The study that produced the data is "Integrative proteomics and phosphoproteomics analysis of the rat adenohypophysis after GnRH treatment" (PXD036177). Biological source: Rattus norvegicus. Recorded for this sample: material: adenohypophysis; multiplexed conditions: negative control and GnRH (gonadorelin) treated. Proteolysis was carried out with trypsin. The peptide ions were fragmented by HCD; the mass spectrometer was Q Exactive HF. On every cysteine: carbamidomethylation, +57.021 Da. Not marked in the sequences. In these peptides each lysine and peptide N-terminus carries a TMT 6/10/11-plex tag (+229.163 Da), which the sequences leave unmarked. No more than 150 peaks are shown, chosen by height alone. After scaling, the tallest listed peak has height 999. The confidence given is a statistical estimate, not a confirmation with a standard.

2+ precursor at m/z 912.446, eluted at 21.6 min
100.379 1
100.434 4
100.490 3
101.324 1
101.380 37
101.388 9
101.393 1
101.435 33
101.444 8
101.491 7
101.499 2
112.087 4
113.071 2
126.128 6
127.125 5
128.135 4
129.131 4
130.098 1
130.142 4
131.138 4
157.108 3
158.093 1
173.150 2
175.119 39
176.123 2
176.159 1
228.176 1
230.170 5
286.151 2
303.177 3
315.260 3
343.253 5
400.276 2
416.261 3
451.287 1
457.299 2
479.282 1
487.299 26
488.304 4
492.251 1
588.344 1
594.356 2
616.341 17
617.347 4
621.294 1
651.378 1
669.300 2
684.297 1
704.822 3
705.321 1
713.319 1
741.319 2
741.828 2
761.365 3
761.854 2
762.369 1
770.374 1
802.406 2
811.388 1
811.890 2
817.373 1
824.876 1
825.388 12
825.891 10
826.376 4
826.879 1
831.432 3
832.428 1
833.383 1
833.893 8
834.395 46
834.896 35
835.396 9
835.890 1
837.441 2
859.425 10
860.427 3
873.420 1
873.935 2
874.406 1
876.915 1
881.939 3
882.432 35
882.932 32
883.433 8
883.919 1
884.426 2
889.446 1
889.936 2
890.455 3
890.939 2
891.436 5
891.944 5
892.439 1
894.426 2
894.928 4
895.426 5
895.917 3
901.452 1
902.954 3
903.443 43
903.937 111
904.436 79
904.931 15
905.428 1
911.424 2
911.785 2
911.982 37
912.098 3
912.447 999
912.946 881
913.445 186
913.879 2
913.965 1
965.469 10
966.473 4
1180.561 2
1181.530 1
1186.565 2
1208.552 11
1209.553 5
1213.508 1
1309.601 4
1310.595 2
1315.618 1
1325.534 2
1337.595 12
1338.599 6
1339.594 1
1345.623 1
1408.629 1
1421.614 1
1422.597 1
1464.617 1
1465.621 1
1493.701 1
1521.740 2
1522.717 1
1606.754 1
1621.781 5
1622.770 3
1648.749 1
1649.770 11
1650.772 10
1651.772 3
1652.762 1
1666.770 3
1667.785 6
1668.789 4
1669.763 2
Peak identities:
175.119,y(1) +R
303.177,y(2) +Q
416.261,y(3) +L
487.299,y(4) +A
616.341,y(5) +E
802.406,y(7) +GE
965.469,y(8) +Y
684.297,y(12)++
741.319,y(14)++ +GG
343.253,b(1) +I
400.276,b(2) +G
457.299,b(3) +G
594.356,b(4) +H
651.378,b(5) +G
859.425,b(7) +GE(+21.98)
1208.552,b(10) +YGE
1337.595,b(11) +E
669.300,b(11)++
1408.629,b(12) +A
704.822,b(12)++
761.365,b(13)++ +L
1649.770,b(14) +Q
825.388,b(14)++
157.108,y(1)-H2O
158.093,y(1)-NH3
286.151,y(2)-NH3
1213.508,y(11)-NH3
1464.617,y(14)-NH3
315.260,a(1)
831.432,a(7)
1180.561,a(10)
1309.601,a(11)
1621.781,a(14)
903.443,precursor-H2O++
903.937,precursor-NH3++
912.447,precursor++
112.087,imm(R-NH3)
230.170,whole tag
126.128,reporter ion
127.125,reporter ion
128.135,reporter ion
129.131,reporter ion
130.142,reporter ion
131.138,reporter ion
176.123,y(1) isotope
488.304,y(4) isotope
617.347,y(5) isotope
705.321,b(12)++ isotope
825.891,b(14)++ isotope
832.428,a(7) isotope
860.427,b(7) isotope
904.436,precursor-NH3++ isotope
904.931,precursor-NH3++ 2nd isotope
905.428,precursor-NH3++ 3rd isotope
912.946,precursor++ isotope
913.445,precursor++ 2nd isotope
966.473,y(8) isotope
1209.553,b(10) isotope
1310.595,a(11) isotope
1338.599,b(11) isotope
1339.594,b(11) 2nd isotope
1465.621,y(14)-NH3 isotope
1650.772,b(14) isotope
1651.772,b(14) 2nd isotope
1652.762,b(14) 3rd isotope
Interpretation: IGGHGGEYGEEALQR + a sodium ion in place of a proton (+21.982 Da) (site open)
Probability: 90%
Alternatives: none